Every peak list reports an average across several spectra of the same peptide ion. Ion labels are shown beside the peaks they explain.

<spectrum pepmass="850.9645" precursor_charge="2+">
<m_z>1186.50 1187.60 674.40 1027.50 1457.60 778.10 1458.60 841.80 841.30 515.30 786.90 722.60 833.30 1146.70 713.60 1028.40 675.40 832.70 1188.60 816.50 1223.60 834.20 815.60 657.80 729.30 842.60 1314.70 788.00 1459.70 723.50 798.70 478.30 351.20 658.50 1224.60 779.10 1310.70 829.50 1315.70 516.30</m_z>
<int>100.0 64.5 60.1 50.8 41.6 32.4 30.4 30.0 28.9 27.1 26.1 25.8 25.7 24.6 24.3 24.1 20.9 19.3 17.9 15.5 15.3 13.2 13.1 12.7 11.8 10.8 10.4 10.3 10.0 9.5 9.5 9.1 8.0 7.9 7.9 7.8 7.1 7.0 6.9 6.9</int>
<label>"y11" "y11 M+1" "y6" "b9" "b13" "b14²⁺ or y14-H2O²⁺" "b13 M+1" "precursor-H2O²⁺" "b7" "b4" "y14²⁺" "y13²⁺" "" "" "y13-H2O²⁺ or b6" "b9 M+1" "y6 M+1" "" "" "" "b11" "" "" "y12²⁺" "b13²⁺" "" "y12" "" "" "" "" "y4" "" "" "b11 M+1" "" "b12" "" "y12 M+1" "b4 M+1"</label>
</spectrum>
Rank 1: KEEKPTQSVPVSFPK
Match probability: 0.99
Other contenders: none
Mods: none; Chemical formula: C77H125N19O24; Share of listed intensity explained: 76%; Backbone bonds with an ion: 9 of 14; From protein: 2-Hydroxyacid oxidase 2 (Hao2, Q07523); Protein's organism: Rattus norvegicus

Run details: organism=Rattus norvegicus. Peptide fragmentation: CID. Fragment masses are of low resolution, good to about 0.5 m/z.